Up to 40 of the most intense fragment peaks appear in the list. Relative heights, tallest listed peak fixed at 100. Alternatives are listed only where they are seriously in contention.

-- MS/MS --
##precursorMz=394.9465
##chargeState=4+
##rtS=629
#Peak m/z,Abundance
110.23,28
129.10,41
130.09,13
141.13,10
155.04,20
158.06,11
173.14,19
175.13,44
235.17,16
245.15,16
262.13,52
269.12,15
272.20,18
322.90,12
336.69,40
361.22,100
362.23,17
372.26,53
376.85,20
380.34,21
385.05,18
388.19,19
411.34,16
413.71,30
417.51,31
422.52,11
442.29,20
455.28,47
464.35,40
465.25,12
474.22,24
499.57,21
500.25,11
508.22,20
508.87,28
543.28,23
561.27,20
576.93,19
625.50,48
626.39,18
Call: HMHHEATTASLVSR
ID confidence: confident, 99%
PTMs: none | Theoretical neutral mass: 1575.7576 Da | Mass error: -0.5 ppm | Share of listed intensity explained: 52% | Protein: Integrator complex subunit 7 (defl, Q9VT41) | Protein's organism: Drosophila melanogaster | Order taken from the database: H1-M2, H3-E5, T7-A9
Labelled peaks:
- 158.06: y1-NH3
- 175.13: y1
- 245.15: y2-NH3
- 262.13: y2
- 269.12: b2
- 336.69: b5 2+
- 361.22: y3
- 362.23: y3 M+1
- 372.26: b6 2+
- 388.19: b3-H2O
- 413.71: b7-H2O 2+
- 417.51: y8 2+
- 464.35: b8-H2O 2+
- 474.22: y4
- 508.87: b9 2+ or y10-H2O 2+
- 561.27: y5

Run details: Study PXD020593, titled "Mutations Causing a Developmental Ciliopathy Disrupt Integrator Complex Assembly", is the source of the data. Species listed for the study: Drosophila melanogaster and Homo sapiens. Protein cleavage by trypsin. Spectrometer: Orbitrap Fusion. MS2 resolution: low (0.5 m/z tolerance).